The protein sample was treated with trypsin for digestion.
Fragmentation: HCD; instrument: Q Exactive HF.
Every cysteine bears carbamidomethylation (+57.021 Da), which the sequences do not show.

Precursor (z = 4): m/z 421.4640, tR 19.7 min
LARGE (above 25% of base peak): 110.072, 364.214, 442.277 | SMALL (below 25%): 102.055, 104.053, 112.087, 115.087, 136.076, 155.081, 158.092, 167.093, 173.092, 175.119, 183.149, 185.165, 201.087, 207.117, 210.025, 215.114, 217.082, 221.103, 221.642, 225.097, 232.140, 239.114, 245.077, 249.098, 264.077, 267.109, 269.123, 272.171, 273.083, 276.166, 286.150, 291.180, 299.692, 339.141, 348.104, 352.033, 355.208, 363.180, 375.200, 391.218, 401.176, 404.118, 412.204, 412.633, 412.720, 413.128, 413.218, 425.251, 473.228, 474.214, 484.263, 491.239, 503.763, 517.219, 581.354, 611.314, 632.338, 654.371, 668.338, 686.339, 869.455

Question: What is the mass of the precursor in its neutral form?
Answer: Take the m/z, subtract 1.00728, multiply what remains by 4, and you get 1681.827 Da.

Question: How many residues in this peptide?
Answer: Residue count: 16.

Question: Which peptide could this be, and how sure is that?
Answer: AEEHPLHGGTGIAHTR
Match probability: 99%

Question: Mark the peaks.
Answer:
y1	175.119
y2	276.166
y3++	207.117
y4	484.263
y6	654.371
y9	869.455
y10++	503.763
b2	201.087
y1-NH3	158.092
a2	173.092
imm E	102.055
imm H	110.072
imm R-NH3	112.087